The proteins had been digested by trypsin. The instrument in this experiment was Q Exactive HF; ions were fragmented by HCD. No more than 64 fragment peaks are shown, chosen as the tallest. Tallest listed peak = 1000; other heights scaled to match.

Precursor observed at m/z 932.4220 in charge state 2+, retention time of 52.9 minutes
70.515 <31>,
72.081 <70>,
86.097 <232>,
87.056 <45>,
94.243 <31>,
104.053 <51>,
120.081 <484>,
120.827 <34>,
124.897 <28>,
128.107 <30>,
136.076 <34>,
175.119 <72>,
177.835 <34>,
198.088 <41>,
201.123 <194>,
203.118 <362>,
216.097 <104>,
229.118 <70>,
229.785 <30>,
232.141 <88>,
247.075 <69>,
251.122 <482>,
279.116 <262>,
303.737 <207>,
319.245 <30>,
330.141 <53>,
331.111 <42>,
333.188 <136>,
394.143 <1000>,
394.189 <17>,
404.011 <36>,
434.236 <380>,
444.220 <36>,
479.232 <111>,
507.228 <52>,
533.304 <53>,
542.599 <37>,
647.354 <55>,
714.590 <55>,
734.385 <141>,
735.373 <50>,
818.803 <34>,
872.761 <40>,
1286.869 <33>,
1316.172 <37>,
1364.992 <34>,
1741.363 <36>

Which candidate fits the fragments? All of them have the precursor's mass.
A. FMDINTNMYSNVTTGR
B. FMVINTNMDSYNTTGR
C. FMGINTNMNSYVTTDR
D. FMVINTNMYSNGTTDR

The answer is A.

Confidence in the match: high
Matched peaks:
V immonium 72.081
L/I immonium 86.097
N immonium 87.056
M immonium 104.053
F immonium 120.081
Y immonium 136.076
y1 175.119
int. NT-H2O 198.088
int. VT 201.123
int. NT 216.097
int. DI 229.118
y2 232.141
int. MD 247.075
a2 251.122
b2 279.116
int. NTN 330.141
y3 333.188
b3 394.143
y4 434.236
a4 479.232
b4 507.228
y5 533.304
y6 647.354
y7 734.385